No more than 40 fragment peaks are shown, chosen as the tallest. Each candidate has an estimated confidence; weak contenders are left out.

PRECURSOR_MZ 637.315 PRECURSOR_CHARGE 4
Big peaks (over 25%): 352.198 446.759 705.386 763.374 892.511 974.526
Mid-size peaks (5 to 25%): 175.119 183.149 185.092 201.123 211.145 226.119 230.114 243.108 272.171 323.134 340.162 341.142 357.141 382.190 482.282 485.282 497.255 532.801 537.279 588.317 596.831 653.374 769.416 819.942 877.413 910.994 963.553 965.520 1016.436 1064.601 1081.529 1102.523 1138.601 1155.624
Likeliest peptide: AANQVEETLHTHLPQNPETNFR (prob. 0.90)
Bond coverage: 6 of 21 | Protein match: Zinc finger MYM-type protein 4 (Zmym4, A2A791) | Neutral mass: 2545.231 Da | Order not shown by the fragments: A1-Q4, V5-L13, P14-Q15, P17-E18, T19-F21
Fragment annotation:
m/z 175.119: y_1
m/z 382.190: y_6(2+)
m/z 537.279: y_4
m/z 763.374: y_6
m/z 877.413: y_7
m/z 1081.529: y_18(2+)
m/z 1102.523: y_9
Probably mixed in: LSAEAAHLPHLRPLPESQPSSSPLLQTAPGIKGHQR/6 at m/z 637.68, with b_2 201.123, y_4 497.255, y_8 892.511, y_9 963.553, y_10 1064.601

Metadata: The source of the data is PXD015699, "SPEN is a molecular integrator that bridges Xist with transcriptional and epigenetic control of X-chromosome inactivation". Species of origin: Mus musculus. Conditions of this sample: material: nuclear extract; extract: GFP-trap immunoprecipitate. The peptides result from digestion with trypsin. These are HCD spectra acquired on Q Exactive HF-X.